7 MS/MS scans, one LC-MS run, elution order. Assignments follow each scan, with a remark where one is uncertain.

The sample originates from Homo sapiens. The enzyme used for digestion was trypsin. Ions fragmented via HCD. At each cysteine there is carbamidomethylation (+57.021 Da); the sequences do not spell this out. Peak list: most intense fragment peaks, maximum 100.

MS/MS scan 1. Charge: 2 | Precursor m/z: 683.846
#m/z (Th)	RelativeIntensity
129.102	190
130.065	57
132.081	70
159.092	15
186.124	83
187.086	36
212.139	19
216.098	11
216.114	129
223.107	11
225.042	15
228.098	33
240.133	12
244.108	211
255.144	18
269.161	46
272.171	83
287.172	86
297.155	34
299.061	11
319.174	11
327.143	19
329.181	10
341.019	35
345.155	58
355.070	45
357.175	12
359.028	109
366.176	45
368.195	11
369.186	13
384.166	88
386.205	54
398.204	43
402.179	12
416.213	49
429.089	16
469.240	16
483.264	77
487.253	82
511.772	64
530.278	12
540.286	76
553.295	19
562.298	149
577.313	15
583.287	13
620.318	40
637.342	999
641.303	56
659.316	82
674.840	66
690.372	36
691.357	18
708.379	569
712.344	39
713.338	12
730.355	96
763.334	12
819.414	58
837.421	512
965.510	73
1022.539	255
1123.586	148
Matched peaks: y2 +PR 272.17, y4 +PN 483.26, y5 +G 540.29, y6 +P 637.34, y6^2 319.17, y7 +A 708.38, y8 +E 837.42, y9 +K 965.51, y10 +G 1022.54, y10^2 511.77, y11 +T 1123.59, y11^2 562.30, b2 +GW 244.11, b3 +T 345.16, b4 +G 402.18, b5 +K 530.28, b6 +E 659.32, b7 +A 730.36, y2-NH3 255.14, y3-NH3 369.19, y6-NH3 620.32, y7-NH3 691.36, y8-H2O 819.41, y11-H2O^2 553.30, b3-H2O 327.14, b4-H2O 384.17, b6-H2O 641.30, b7-H2O 712.34, a2 216.11, precursor-H2O^2 674.84, int. GK 186.12, int. TGK-H2O 269.16, int. TGK 287.17, int. KEA 329.18, int. PGPN 366.18, int. GKEA 386.21, int. TGKE 416.21, Imm-W 159.09
Possible peptides:
* GWTGKEAPGPNPR: 0.99

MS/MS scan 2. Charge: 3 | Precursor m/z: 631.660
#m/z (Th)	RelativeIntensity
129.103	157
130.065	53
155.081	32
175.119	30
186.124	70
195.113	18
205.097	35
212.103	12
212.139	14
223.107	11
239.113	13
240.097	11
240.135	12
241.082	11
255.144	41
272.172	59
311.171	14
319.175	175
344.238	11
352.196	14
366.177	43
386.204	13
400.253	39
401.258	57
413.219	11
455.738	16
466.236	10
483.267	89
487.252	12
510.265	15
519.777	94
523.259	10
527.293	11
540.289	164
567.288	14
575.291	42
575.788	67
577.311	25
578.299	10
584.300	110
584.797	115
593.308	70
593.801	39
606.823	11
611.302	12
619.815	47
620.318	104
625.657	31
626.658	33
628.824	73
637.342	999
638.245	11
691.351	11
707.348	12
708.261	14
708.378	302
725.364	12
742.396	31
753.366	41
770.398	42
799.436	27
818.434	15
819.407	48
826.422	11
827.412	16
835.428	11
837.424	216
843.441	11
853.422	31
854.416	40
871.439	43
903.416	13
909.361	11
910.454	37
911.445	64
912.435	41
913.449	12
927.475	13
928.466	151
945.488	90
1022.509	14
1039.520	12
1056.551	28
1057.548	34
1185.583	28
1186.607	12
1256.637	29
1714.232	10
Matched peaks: y1 +R 175.12, y2 +P 272.17, y4 +PN 483.27, y5 +G 540.29, y6 +P 637.34, y6^2 319.18, y7 +A 708.38, y8 +E 837.42, y15^2 818.43, b4 527.29, b6 +GW 770.40, b7 +T 871.44, b8 +G 928.47, b9 +K 1056.55, b10^2 +E 593.31, b11 +A 1256.64, b11^2 628.82, y2-NH3 255.14, y4-NH3 466.24, y5-NH3 523.26, y6-NH3 620.32, y7-NH3 691.35, y8-H2O 819.41, b2-H2O 240.10, b2-NH3 241.08, b4-NH3 510.27, b5-NH3 567.29, b6-NH3 753.37, b7-H2O 853.42, b7-NH3 854.42, b8-H2O 910.45, b8-NH3 911.45, b9-NH3 1039.52, b9-H2O^2 519.78, b10-H2O^2 584.30, b10-NH3^2 584.80, b11-H2O^2 619.82, a6 742.40, a7 843.44, precursor-H2O^3 625.66, int. PG 155.08, int. GK 186.12, int. PN 212.10, int. PGPN 366.18, int. GKEA 386.20, b9 M+1 1057.55
Possible peptides:
* QELRGWTGKEAPGPNPR: 0.99

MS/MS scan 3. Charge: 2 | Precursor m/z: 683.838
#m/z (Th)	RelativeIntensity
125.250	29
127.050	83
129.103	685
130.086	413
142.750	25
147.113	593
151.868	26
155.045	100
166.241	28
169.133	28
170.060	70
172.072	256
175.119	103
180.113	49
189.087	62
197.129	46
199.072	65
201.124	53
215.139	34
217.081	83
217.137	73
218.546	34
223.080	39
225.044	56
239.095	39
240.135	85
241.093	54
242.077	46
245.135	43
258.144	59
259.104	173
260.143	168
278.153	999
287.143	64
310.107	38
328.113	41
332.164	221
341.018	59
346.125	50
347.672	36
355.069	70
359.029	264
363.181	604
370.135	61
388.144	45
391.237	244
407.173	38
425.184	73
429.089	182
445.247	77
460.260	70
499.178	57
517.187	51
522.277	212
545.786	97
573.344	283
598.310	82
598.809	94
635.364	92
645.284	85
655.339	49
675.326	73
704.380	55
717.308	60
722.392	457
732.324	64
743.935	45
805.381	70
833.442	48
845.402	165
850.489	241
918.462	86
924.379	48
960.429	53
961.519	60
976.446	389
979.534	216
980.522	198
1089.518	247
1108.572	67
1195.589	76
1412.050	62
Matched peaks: y1 +K 147.11, y2 +M 278.15, y3 +I 391.24, y4 +M 522.28, y5 +L 635.36, y6 +S 722.39, y7 +K 850.49, y8 +E 979.53, y9 +E 1108.57, y10 +S 1195.59, y10^2 598.31, y11^2 +N 655.34, b2 +GN 172.07, b3 +S 259.10, b4 +E 388.14, b5 +E 517.19, b6 +K 645.28, b7 +S 732.32, b8 +L 845.40, b9 +M 976.45, b10 +I 1089.52, y1-H2O 129.10, y1-NH3 130.09, y2-H2O 260.14, y6-H2O 704.38, y8-H2O 961.52, y9-H2O^2 545.79, b2-NH3 155.05, b3-H2O 241.09, b3-NH3 242.08, b4-H2O 370.14, b5-H2O 499.18, precursor-NH3^2 675.33, int. SE-CO 189.09, int. SE-H2O 199.07, int. SL 201.12, int. SE 217.08, int. EK-H2O 240.14, int. EK 258.14, int. SEE-H2O 328.11, int. SLM 332.16, int. SEE 346.13, int. SLMI 445.25, int. KSLM 460.26, y10^2 M+1 598.81
Possible peptides:
* GNSEEKSLMIMK: 0.99

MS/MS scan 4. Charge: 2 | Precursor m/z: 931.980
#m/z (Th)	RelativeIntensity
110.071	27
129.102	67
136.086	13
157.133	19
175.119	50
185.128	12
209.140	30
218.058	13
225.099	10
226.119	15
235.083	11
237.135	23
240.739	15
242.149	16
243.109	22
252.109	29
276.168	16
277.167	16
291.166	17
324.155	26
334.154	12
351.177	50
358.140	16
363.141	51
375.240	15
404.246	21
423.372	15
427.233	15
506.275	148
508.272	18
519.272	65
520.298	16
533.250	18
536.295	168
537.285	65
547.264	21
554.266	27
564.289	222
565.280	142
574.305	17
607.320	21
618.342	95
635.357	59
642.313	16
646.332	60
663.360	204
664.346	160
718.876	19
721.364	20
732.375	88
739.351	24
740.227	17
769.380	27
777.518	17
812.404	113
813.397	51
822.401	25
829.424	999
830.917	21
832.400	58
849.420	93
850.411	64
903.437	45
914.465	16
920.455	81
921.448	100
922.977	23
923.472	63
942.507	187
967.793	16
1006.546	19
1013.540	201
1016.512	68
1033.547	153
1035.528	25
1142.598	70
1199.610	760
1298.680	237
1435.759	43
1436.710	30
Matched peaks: y1 +R 175.12, y2 +T 276.17, y3 +V 375.24, y4 +M 506.28, y6 +PE 732.38, y7 +P 829.42, y8 +L 942.51, y9 +A 1013.54, y10 +E 1142.60, y11 +G 1199.61, y12 +V 1298.68, y13 +H 1435.76, b2 +AL 185.13, b4 +QN 427.23, b5 +H 564.29, b6 +V 663.36, b8 +GE 849.42, b9 +A 920.46, b10 +L 1033.55, y7-NH3 812.40, y15-NH3^2 830.92, b5-NH3 547.26, b6-NH3 646.33, b8-NH3 832.40, b9-NH3 903.44, b10-NH3 1016.51, b10-H2O^2 508.27, a2 157.13, a5 536.30, precursor-NH3^2 922.98, int. HV-CO 209.14, int. HV 237.14, int. LQ 242.15, int. QN 243.11, int. NH 252.11, int. PPE 324.16, int. NHV 351.18, int. PPEMV 554.27, Imm-H 110.07, precursor-NH3^2 M+1 923.47
Possible peptides:
* ALQNHVGEALPPEMVTR as its M+1 isotope: 0.85
* anything else: 0.15

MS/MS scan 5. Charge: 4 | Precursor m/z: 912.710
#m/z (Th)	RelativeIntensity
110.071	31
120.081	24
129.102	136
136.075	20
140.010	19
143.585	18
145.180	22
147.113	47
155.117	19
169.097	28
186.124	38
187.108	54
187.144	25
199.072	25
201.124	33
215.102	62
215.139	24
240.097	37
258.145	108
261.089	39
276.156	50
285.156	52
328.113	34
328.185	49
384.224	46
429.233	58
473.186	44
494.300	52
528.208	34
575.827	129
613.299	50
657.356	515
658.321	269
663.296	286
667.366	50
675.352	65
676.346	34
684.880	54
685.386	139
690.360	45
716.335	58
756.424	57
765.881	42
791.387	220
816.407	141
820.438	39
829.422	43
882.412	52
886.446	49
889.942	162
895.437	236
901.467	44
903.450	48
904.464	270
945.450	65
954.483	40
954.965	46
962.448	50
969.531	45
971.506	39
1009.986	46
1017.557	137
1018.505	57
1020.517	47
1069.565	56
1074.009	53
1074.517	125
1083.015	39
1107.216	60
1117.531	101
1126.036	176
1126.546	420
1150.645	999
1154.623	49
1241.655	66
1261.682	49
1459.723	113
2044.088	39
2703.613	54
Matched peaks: y1 +K 147.11, y2 +E 276.16, y6 663.30, y7 +K 791.39, y8 +L 904.46, y9 +L 1017.56, y10 +H 1154.62, y11 +S 1241.66, y13 +SM 1459.72, y14^2 +A 765.88, y15^2 +T 816.41, y16^2 +F 889.94, y18^2 +EQ 1018.51, y20^2 +SQ 1126.04, y26^3 945.45, y31^3 1107.22, b2 +VD 215.10, b3 +L 328.19, b4 +T 429.23, b7 +GKA 685.39, y1-H2O 129.10, y2-H2O 258.15, y18-NH3^2 1009.99, y19-NH3^2 1074.01, y20-NH3^2 1117.53, b7-H2O 667.37, b14-NH3^2 690.36, a2 187.11, Imm-H 110.07, Imm-F 120.08, y19-NH3^2 M+1 1074.52, y20^2 M+1 1126.55
Possible peptides:
* VDLTGKAKGPSENVSQEQFTASMSHLLKGNSEEK as its M+1 isotope: 0.85
* anything else: 0.15

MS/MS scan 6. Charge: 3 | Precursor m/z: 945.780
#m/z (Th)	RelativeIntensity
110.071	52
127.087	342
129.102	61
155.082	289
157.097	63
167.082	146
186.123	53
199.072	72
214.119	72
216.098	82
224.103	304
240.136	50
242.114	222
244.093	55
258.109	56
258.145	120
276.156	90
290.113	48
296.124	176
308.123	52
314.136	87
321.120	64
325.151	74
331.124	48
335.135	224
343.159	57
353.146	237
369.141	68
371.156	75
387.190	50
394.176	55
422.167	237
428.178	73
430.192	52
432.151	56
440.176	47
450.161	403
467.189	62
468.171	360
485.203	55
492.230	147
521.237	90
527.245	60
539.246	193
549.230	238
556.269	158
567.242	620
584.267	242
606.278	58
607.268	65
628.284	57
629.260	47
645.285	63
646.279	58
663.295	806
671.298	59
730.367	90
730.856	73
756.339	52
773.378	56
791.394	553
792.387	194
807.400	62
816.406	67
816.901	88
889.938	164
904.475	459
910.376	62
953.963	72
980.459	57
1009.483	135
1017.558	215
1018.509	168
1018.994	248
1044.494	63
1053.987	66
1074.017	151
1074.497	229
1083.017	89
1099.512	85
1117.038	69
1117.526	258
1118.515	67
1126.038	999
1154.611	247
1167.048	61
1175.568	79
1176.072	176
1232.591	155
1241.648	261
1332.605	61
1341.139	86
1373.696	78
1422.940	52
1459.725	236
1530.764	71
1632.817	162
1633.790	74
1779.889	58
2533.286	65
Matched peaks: y2 +EK 276.16, y4 +SE 492.23, y5 +N 606.28, y6 +G 663.30, y7 +K 791.39, y8 +L 904.48, y9 +L 1017.56, y10 +H 1154.61, y11 +S 1241.65, y13 +SM 1459.73, y13^2 730.37, y14 +A 1530.76, y15^2 +T 816.41, y16^2 +F 889.94, y17^2 +Q 953.96, y20^2 +SQE 1126.04, y21^2 +V 1175.57, y22^2 +N 1232.59, b2 +GP 155.08, b3 +S 242.11, b4 +E 371.16, b5 +N 485.20, b6 +V 584.27, b7 +S 671.30, y1-H2O 129.10, y2-H2O 258.15, y3-H2O 387.19, y6-H2O 645.29, y7-H2O 773.38, y15-H2O^2 807.40, y18-H2O^2 1009.48, y19-NH3^2 1074.02, y20-H2O^2 1117.04, y20-NH3^2 1117.53, y21-NH3^2 1167.05, b3-H2O 224.10, b4-H2O 353.15, b5-H2O 467.19, b5-NH3 468.17, b6-NH3 567.24, a2 127.09, a3 214.12, a4 343.16, a6 556.27, int. KG 186.12, int. SQ 216.10, int. EN 244.09, int. QE 258.11, int. PSE-H2O 296.12, int. PSE 314.14, int. SEN 331.12, int. PSEN 428.18, int. SENV 430.19, int. PSENV 527.25, Imm-H 110.07, y15^2 M+1 816.90, y21^2 M+1 1176.07
Possible peptides:
* GPSENVSQEQFTASMSHLLKGNSEEK as its M+1 isotope: 0.90

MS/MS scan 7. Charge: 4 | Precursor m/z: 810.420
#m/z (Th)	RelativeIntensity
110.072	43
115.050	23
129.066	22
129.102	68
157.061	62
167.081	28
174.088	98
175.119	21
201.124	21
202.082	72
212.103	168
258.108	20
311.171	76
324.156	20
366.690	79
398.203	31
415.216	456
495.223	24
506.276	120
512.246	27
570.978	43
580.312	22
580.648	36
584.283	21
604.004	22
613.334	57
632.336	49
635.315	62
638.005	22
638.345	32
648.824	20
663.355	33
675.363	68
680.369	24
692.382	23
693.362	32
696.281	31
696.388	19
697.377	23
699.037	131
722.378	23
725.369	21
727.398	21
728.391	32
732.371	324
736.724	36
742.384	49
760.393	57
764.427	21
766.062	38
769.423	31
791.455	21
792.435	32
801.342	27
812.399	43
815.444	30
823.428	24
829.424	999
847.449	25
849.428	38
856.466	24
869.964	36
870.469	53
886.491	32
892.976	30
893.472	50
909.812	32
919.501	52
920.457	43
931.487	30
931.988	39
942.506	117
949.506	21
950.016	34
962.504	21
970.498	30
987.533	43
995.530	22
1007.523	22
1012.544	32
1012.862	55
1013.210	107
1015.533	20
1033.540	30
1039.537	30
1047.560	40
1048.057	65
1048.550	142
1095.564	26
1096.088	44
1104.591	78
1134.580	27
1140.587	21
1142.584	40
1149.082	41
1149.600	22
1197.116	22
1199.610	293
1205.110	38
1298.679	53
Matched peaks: y1 +R 175.12, y4 +MVT 506.28, y5 +E 635.32, y6 +P 732.37, y6^2 366.69, y7 +P 829.42, y7^2 415.22, y8 +L 942.51, y10 +EA 1142.58, y11 +G 1199.61, y12 +V 1298.68, y17^2 931.49, y18^2 +K 995.53, y28^3 1012.86, b2 +NS 202.08, b5 +PNV 512.25, b18^2 970.50, b20^2 +VG 1048.55, b21^3 +E 742.38, b22^3 +A 766.06, y7-NH3 812.40, b5-NH3 495.22, b17-H2O^2 892.98, b20-H2O^2 1039.54, a2 174.09, int. SL 201.12, int. PN 212.10, int. GEA 258.11, int. PNV 311.17, int. PPE 324.16, int. SPNV 398.20, int. PNVSSK 613.33, Imm-H 110.07, b17-H2O^2 M+1 893.47, y17^2 M+1 931.99
Possible peptides:
* NSPNVSSKSFSLKALQNHVGEALPPEMVTR as its M+1 isotope: 0.70
* NSPNVSSKSFSLKALQN[Deamidated]HVGEALPPEMVTR: 0.10
* NSPNVSSKSFSLKALQ[Deamidated]NHVGEALPPEMVTR: 0.05